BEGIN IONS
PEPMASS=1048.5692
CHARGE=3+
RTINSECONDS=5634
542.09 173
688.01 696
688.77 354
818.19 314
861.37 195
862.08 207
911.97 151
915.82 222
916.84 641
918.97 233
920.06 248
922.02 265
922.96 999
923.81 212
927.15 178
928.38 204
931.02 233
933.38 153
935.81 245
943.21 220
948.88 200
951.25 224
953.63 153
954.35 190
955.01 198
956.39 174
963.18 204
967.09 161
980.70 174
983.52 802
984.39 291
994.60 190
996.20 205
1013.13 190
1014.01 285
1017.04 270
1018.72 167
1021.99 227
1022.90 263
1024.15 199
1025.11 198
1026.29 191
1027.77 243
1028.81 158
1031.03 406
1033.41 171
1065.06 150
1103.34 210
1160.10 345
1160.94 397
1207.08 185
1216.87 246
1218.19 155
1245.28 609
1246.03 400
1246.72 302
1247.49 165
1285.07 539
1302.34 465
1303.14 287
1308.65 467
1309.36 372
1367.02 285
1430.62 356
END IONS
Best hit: (cam)-NLQELGLNQNQLSFLPANLFSSLRELK
Assignment confidence: 25%
Alternatives: NLQE(cam)LGLNQNQLSFLPANLFSSLRELK - 5%
These differ only in where the modification sits.
Measured neutral mass: 3142.686 Da
Peak annotations, taking the likeliest candidate: 542.09 [b4]; 688.01 [y12++]; 818.19 [y14++]; 861.37 [y15++]; 1103.34 [y19++]; 1160.10 [y20++]; 1216.87 [y21++]; 1245.28 [y22++]; 1430.62 [y25++]

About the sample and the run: Protease for the digest: trypsin. Fragmentation mode: CID. MS2 resolution: low (0.5 m/z tolerance).